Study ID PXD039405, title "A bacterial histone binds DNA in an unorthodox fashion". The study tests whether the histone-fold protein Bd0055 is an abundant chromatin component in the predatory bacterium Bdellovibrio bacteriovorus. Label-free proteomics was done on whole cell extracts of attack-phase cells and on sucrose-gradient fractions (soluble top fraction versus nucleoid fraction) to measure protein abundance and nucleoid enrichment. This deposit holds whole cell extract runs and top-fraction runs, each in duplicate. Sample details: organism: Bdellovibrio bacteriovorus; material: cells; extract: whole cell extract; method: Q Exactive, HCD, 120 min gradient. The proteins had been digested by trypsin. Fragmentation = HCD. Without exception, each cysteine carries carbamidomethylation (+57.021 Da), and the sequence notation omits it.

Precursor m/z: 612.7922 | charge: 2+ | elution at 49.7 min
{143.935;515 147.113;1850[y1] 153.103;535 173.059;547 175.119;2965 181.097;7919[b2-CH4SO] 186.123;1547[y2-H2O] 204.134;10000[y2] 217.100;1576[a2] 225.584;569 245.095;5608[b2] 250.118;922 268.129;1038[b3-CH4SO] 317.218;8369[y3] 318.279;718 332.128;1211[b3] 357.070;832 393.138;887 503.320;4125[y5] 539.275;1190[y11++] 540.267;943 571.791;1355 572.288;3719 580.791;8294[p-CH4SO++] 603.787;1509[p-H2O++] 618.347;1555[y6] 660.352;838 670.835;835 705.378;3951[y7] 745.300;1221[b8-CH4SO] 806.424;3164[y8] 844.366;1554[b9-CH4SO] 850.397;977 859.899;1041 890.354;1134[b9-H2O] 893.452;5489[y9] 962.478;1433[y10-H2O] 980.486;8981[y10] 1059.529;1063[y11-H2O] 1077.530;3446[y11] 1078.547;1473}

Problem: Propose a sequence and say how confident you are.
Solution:
- M[Oxidation]PSSTSDSVLGK (confidence 0.99)